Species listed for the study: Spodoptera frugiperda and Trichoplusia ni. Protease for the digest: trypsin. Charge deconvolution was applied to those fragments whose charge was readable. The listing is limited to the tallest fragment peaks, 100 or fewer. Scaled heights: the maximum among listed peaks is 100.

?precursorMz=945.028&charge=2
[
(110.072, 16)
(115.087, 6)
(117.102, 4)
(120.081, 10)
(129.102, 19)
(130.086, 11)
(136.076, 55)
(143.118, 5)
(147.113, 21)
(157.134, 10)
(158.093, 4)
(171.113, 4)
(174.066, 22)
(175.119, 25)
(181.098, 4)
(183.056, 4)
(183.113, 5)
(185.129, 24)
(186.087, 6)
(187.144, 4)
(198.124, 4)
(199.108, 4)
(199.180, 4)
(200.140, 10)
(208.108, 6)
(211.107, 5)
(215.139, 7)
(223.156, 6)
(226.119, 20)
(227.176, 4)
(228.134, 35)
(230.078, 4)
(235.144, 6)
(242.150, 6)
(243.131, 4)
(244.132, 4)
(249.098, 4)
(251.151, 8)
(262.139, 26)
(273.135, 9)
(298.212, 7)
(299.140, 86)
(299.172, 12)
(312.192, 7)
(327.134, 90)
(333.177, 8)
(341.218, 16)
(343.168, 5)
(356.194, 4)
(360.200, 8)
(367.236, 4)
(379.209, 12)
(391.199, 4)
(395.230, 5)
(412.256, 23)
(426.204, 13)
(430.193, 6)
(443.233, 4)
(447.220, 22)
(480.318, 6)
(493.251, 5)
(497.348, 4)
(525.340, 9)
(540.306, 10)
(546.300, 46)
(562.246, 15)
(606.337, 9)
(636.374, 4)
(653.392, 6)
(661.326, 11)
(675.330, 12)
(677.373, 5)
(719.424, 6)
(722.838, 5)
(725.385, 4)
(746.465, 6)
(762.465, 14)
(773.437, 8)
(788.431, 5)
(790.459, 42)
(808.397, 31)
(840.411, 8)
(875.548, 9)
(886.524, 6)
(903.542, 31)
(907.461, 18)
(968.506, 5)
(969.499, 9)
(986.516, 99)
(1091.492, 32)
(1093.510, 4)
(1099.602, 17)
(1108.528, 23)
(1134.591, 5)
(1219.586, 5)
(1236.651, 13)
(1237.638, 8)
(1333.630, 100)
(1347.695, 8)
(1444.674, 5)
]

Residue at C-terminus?
Lysine (K)

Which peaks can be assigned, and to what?
110.072 is immonium H; 129.102 is y1-H2O; 130.086 is y1-NH3; 147.113 is y1; 157.134 is a2; 185.129 is b2; 244.132 is y2-H2O; 262.139 is y2; 298.212 is b3; 299.172 is internal ALN; 312.192 is internal IPT; 333.177 is y3; 341.218 is internal LNL; 356.194 is internal NLQ; 379.209 is internal LQH; 395.230 is b4-NH3; 412.256 is b4; 430.193 is y4-NH3; 447.220 is y4; 493.251 is internal NLQH; 497.348 is a5; 525.340 is b5; 540.306 is internal PTLLD; 562.246 is y5; 636.374 is b6-NH3; 653.392 is b6; 675.330 is y6; 762.465 is a7; 773.437 is b7-NH3; 790.459 is b7; 875.548 is a8; 886.524 is b8-NH3; 903.542 is b8; 968.506 is y9-H2O; 969.499 is y9-NH3; 986.516 is y9; 1099.602 is y10; 1236.651 is y11; 1347.695 is y12-NH3

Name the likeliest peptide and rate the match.
- LALNLQHIPTLLDNADK [0.99]

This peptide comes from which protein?
Ankyrin repeat and MYND domain-containing protein 2 (LOC126912202, A0A9R0F1I1, Spodoptera frugiperda), residues 177 to 193 (other genes whose proteins hold it: 1).

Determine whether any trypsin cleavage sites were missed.
No missed sites.

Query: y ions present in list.
y1, y2, y3, y4, y5, y6, y9, y10 and y11.